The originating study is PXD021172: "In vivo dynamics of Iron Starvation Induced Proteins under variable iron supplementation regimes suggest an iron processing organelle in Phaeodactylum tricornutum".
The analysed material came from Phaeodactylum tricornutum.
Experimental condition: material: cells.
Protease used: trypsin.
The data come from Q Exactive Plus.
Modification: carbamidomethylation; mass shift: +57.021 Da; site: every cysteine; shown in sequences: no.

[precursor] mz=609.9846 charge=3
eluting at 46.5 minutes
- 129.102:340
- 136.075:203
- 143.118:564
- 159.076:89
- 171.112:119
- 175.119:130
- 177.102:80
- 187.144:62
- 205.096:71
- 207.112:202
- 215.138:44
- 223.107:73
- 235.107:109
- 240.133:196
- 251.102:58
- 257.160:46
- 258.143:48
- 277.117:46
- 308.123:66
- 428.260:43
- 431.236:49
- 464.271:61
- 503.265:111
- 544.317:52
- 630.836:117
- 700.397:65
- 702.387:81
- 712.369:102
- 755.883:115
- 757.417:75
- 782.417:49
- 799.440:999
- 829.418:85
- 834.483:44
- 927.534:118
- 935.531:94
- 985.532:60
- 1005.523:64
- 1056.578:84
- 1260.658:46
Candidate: GIFSYGFEKPSAIQQR (confidence 0.98)
Modified residues: none
Theoretical neutral mass: 1826.9315 Da
Error: +0.2 ppm
Explained intensity: 79%
Bonds covered: 11 of 15
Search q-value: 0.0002
Measured neutral mass: 1826.932 Da
Residues the ladder does not order: G1-I2, G6-F7, S11-A12
Ions assigned: 136.075 imm Y | 143.118 a2 | 159.076 internal SA | 171.112 b2 | 175.119 y1 | 177.102 internal GF-CO | 205.096 internal GF | 207.112 internal FS-CO | 223.107 internal SY-CO | 235.107 internal FS | 240.133 internal EK-H2O | 251.102 internal SY | 258.143 internal EK | 277.117 internal FE | 308.123 internal SYG | 431.236 y3 | 464.271 y8++ | 544.317 y4 | 630.836 y11++ | 702.387 y6 | 712.369 y12++ | 755.883 y13++ | 782.417 y7-NH3 | 799.440 y7 | 829.418 y14++ | 927.534 y8 | 1056.578 y9 | 1260.658 y11